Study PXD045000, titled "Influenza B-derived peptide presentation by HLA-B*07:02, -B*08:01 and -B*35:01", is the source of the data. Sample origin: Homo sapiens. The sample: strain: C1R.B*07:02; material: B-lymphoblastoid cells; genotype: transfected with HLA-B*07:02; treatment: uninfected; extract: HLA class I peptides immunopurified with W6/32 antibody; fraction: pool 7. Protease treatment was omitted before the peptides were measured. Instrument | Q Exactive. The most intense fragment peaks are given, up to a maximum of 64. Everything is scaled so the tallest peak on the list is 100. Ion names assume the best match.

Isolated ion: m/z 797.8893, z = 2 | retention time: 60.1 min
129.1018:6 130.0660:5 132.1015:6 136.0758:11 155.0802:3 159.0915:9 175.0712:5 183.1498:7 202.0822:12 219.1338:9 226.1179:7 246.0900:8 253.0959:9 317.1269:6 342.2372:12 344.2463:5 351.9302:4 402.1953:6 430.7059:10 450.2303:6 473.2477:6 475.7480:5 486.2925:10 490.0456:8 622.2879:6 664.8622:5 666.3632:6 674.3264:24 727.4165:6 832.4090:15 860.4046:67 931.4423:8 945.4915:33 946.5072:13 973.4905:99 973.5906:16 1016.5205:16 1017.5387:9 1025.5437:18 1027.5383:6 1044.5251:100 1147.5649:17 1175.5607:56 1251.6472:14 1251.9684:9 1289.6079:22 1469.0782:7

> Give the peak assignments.
132.1015 is y1 +L, 219.1338 is y2 +S, 622.2879 is y6, 674.3264 is b6, 860.4046 is b7 +W, 430.7059 is b7++, 973.4905 is b8 +I, 1044.5251 is b9 +A, 1175.5607 is b10 +M, 1289.6079 is b11 +N, 402.1953 is y4-H2O, 832.4090 is a7, 945.4915 is a8, 1147.5649 is a10, 175.0712 is internal SS, 202.0822 is internal NS, 246.0900 is internal MN, 317.1269 is internal AMN, 136.0758 is imm. Y, 159.0915 is imm. W

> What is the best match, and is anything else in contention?
1. APRDAYWIAMNSSL, 99%

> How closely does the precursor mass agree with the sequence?
The calculated m/z is 797.8878, so the error is +1.9 ppm.